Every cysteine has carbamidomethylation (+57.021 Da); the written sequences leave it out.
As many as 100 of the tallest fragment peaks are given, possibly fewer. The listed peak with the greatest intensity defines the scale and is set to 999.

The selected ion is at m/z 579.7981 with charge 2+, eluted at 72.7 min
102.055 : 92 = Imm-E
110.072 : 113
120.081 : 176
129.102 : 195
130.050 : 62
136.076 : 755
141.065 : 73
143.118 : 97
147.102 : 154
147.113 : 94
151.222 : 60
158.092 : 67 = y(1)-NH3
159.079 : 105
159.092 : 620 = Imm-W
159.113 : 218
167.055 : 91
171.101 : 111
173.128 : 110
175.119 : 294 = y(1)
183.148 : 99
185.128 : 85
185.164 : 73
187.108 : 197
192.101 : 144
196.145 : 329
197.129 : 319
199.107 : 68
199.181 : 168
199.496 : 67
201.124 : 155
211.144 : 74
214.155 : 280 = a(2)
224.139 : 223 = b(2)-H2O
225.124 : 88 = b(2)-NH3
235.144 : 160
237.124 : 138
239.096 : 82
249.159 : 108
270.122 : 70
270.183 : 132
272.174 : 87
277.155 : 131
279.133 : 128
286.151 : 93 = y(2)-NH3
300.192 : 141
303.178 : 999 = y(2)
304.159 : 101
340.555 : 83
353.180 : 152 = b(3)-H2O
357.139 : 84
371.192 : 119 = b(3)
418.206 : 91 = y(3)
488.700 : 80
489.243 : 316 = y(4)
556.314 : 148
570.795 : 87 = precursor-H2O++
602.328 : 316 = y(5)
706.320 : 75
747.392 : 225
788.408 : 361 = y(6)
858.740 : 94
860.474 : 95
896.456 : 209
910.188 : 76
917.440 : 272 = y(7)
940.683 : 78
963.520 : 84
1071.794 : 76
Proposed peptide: QLEWLADQR
Confidence: 0.99
Calculated mass: 1157.5829 Da | Mass error: -1.1 ppm | Explained intensity: 39% | From protein: Uncharacterized protein (CHLRE_17g723950v5, A0A2K3CQJ3) | Organism: Chlamydomonas reinhardtii | Neutral mass: 1157.582 Da | Residues whose order the peaks leave open: Q1-L2

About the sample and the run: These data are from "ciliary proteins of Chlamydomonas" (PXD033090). Sample species: Chlamydomonas reinhardtii. Conditions of this sample: strain: 21gr (CC-1690, mt+); genotype: wild type; material: cilia. Protease for the digest: trypsin. Spectra were recorded on Q Exactive HF using HCD fragmentation.